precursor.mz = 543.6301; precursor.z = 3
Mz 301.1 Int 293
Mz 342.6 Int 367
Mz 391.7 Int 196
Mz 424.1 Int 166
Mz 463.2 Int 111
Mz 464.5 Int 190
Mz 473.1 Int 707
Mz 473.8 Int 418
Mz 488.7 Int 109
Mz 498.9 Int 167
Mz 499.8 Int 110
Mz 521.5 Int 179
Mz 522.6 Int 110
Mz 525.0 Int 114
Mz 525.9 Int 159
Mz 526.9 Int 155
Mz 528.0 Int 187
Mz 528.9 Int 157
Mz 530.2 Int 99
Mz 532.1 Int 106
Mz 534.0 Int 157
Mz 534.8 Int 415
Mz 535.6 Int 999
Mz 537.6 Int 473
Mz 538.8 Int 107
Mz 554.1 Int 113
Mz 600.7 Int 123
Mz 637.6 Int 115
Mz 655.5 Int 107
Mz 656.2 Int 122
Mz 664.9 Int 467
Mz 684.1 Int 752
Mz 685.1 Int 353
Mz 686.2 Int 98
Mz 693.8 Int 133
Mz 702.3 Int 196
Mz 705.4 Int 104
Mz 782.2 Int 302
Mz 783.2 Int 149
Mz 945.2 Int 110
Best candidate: RGNLIVEYPGTQPGK
Estimated probability: 0.99
Molecular formula: C72H117N21O22 | Intensity explained: 52% | Backbone bonds with an ion: 8 of 14 | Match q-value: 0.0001 | Order not fixed by the main ion series: R1-I5, P13-K15
Peaks accounted for:
Mz 301.1 Int 293 <y3>
Mz 342.6 Int 367 <y7^2>
Mz 391.7 Int 196 <b7^2>
Mz 424.1 Int 166 <y8^2 or b4-NH3>
Mz 463.2 Int 111 <?>
Mz 464.5 Int 190 <?>
Mz 473.1 Int 707 <b8^2>
Mz 473.8 Int 418 <?>
Mz 488.7 Int 109 <y9^2>
Mz 498.9 Int 167 <?>
Mz 499.8 Int 110 <?>
Mz 521.5 Int 179 <b9^2>
Mz 522.6 Int 110 <?>
Mz 525.0 Int 114 <?>
Mz 525.9 Int 159 <?>
Mz 526.9 Int 155 <?>
Mz 528.0 Int 187 <?>
Mz 528.9 Int 157 <?>
Mz 530.2 Int 99 <y5>
Mz 532.1 Int 106 <?>
Mz 534.0 Int 157 <?>
Mz 534.8 Int 415 <?>
Mz 535.6 Int 999 <?>
Mz 537.6 Int 473 <precursor-H2O^3>
Mz 538.8 Int 107 <?>
Mz 554.1 Int 113 <b5>
Mz 600.7 Int 123 <b11^2>
Mz 637.6 Int 115 <?>
Mz 655.5 Int 107 <?>
Mz 656.2 Int 122 <?>
Mz 664.9 Int 467 <b12^2>
Mz 684.1 Int 752 <y7>
Mz 685.1 Int 353 <y7 isotope>
Mz 686.2 Int 98 <?>
Mz 693.8 Int 133 <?>
Mz 702.3 Int 196 <?>
Mz 705.4 Int 104 <?>
Mz 782.2 Int 302 <b7>
Mz 783.2 Int 149 <b7 isotope>
Mz 945.2 Int 110 <b8>

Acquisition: Digestion protease: trypsin. Acquired with CID fragmentation. Fragment tolerance: 0.5 m/z.